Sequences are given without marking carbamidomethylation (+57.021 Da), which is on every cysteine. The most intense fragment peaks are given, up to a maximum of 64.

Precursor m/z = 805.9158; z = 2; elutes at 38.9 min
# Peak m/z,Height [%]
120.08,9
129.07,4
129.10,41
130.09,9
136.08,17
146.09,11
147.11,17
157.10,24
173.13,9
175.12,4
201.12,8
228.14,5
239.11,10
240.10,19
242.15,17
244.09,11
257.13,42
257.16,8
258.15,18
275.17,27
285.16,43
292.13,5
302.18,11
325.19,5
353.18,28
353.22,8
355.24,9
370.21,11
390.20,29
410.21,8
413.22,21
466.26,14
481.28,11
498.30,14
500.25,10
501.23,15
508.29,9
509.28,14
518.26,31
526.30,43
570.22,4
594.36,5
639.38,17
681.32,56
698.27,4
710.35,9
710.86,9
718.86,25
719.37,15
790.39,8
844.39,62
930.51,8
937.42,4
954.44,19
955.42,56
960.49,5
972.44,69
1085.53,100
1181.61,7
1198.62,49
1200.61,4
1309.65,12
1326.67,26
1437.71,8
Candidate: GVQQLIQYYQDQK (prob. 99%)
Modifications: none | Elemental formula: C72H111N19O23 | Precursor mass error: +4.4 ppm | Protein match: Apolipoprotein F (APOF, Q13790) | Protein positions: 252-264
Fragment matches: 129.10 a2, 130.09 y1-NH3, 136.08 imm(Y), 147.11 y1, 157.10 b2, 228.14 int. VQ, 242.15 int. QL, 244.09 int. QD, 257.13 int. QQ, 257.16 a3, 258.15 y2-NH3, 275.17 y2, 285.16 b3, 292.13 int. QY, 355.24 int. QLI, 370.21 int. QQL, 390.20 y3, 413.22 b4, 498.30 a5, 500.25 y4-H2O, 501.23 y4-NH3, 508.29 b5-H2O, 509.28 b5-NH3, 518.26 y4, 526.30 b5, 570.22 int. YYQD, 639.38 b6, 681.32 y5, 718.86 y11-H2O++, 844.39 y6, 930.51 b8, 954.44 y7-H2O, 955.42 y7-NH3, 972.44 y7, 1085.53 y8, 1198.62 y9, 1309.65 y10-NH3, 1326.67 y10, 1437.71 y11-NH3

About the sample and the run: Source species: Homo sapiens. Which fragmentation method? HCD.